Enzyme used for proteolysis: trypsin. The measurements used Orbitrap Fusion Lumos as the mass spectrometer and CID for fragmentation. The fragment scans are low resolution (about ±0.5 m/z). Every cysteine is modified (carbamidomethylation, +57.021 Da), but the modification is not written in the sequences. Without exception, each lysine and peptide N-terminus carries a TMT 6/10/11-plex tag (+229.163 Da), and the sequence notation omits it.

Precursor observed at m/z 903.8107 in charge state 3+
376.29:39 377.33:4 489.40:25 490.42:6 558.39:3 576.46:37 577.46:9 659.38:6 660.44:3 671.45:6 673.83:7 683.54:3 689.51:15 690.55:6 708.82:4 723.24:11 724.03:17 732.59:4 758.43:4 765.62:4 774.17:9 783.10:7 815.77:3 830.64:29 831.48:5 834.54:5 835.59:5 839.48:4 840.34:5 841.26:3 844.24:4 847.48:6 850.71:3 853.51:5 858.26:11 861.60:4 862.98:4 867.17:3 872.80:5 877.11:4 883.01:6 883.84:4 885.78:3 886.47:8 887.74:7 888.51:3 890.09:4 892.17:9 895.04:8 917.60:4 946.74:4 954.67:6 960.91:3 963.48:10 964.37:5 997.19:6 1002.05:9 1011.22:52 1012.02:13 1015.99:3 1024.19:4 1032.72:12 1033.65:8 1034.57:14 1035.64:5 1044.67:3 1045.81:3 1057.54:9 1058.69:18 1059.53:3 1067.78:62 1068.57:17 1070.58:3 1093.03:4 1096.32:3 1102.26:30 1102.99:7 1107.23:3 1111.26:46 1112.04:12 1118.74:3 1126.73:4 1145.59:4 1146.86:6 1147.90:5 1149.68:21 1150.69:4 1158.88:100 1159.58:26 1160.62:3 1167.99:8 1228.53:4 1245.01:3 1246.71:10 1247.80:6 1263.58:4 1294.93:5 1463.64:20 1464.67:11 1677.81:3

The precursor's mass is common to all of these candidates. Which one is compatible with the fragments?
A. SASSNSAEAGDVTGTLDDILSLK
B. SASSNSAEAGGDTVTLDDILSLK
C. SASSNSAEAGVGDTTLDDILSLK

It is B, SASSNSAEAGGDTVTLDDILSLK.

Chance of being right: 99%
Explained peaks: 1158.88 is b22-H2O²⁺, 1067.78 is b20²⁺, 1011.22 is b19²⁺, 1111.26 is b21²⁺, 376.29 is y1, 576.46 is y3, 1102.26 is b21-H2O²⁺, 830.64 is b16-H2O²⁺, 489.40 is y2, 1463.64 is b14, 1058.69 is b20-H2O²⁺, 724.03 is y11²⁺, 689.51 is y4, 1034.57 is b9, 1032.72 is y7, 1464.67 is b14 M+1, 1246.71 is y9, 963.48 is b8, 1002.05 is b19-H2O²⁺, 577.46 is y3 M+1, 774.17 is b15-H2O²⁺, 1033.65 is y7 M+1, 1167.99 is b22²⁺, 659.38 is b5-NH3, 690.55 is y4 M+1, 490.42 is y2 M+1, 1247.80 is y9 M+1, 671.45 is y4-H2O, 1035.64 is b9 M+1, 834.54 is b7, 964.37 is b8 M+1, 377.33 is y1 M+1, 839.48 is b16²⁺, 917.60 is y6, 1263.58 is b12, 1677.81 is b16, 660.44 is b5-NH3 M+1, 558.39 is y3-H2O